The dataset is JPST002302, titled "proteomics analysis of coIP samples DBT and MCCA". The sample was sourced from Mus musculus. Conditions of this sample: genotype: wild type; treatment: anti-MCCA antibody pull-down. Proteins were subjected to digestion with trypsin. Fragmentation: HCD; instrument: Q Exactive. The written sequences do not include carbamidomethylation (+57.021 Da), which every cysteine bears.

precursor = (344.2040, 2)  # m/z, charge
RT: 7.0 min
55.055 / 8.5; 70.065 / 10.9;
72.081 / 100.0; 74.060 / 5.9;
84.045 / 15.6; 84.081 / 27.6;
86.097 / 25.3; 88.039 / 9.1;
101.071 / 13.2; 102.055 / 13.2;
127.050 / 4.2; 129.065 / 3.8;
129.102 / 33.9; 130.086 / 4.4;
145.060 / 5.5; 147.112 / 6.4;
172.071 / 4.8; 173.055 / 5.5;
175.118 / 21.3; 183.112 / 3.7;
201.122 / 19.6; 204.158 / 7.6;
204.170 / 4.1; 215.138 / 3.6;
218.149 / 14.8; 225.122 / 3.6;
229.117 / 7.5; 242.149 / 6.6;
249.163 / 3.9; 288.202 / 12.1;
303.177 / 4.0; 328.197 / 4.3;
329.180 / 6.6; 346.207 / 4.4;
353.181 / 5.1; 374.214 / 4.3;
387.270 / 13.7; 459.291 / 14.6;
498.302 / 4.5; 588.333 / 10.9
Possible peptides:
#1 VELAGAK 98%
Modified residues: none
Calculated monoisotopic mass: 686.3963 Da
Precursor error: -4.1 ppm
Explained intensity: 70%
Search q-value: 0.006
Organism: Mus musculus
Observed mass: 686.393 Da
Stretches of unproven order: A4-G5
Fragment ions:
- 72.08: imm V
- 84.05: imm E-H2O
- 84.08: imm K-NH3
- 86.10: imm L/I
- 101.07: internal AG-CO
- 102.06: imm E
- 129.07: internal AG
- 129.10: y1-H2O+
- 130.09: y1-NH3+
- 147.11: y1+
- 201.12: a2+
- 218.15: y2+
- 229.12: b2+
- 242.15: internal LAG
- 328.20: y4-H2O+
- 329.18: y4-NH3+
- 346.21: y4+
- 459.29: y5+
- 588.33: y6+